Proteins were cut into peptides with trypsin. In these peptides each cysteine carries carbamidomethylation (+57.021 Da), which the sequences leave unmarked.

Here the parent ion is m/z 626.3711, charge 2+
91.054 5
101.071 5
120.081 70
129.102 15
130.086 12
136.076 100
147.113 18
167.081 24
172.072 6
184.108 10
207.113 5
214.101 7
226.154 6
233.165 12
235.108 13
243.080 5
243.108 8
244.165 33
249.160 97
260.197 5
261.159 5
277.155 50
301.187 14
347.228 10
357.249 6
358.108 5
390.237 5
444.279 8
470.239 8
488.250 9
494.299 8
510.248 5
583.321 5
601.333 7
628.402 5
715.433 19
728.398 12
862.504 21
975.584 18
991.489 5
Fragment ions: 120.081 F immonium | 129.102 y1-H2O | 130.086 y1-NH3 | 136.076 Y immonium | 147.113 y1 | 207.113 internal FS-CO | 226.154 y2-H2O | 233.165 internal LF-CO | 235.108 internal FS | 244.165 y2 | 249.160 a2 | 261.159 internal LF | 277.155 b2 | 357.249 y3 | 390.237 b3 | 444.279 y4 | 628.402 y6 | 715.433 y7 | 862.504 y8 | 975.584 y9
Matches:
* YLLFSALSLPK, very strong
Modifications: none; Chemical formula: C62H98N12O15; Theoretical neutral mass: 1250.7275 Da; Share of listed intensity explained: 76%; Protein: Arginine--tRNA ligase (argS, P56128); Protein positions: 458-468; Neutral mass: 1250.728 Da